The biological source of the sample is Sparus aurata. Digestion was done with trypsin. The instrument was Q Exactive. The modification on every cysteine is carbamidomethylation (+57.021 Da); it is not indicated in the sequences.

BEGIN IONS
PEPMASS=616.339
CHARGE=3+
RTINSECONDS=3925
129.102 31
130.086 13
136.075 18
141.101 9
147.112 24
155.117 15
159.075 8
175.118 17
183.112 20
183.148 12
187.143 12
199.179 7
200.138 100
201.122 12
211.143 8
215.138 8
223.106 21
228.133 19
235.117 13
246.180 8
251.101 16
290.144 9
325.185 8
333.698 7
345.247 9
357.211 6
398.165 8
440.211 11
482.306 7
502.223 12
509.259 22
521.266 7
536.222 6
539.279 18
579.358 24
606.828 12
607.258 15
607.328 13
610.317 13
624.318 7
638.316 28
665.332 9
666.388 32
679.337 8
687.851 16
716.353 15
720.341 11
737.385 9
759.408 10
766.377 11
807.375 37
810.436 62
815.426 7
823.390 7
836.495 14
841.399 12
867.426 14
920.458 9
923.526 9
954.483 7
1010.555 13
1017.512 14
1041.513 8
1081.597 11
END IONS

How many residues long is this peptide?
Residues: 19.

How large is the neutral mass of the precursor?
A neutral mass of 1845.995 Da follows from (m/z − 1.00728) × 3.

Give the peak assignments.
200.138: a2
810.436: y17++
666.388: y6
129.102: y1-H2O
579.358: y5
147.112: y1
228.133: b2
539.279: internal PPSGTV
836.495: y8
130.086: y1-NH3
1010.555: y10
440.211: internal PPSGT
1081.597: y11
923.526: y9
345.247: y3
246.180: y2
325.185: b3
333.698: y6++
482.306: y4

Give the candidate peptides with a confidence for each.
  NLPPSGTVASSGISPHVVK, 0.99

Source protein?
G3BP stress granule assembly factor 2b (G3BP2, A0A671WR87), residues 254 to 272.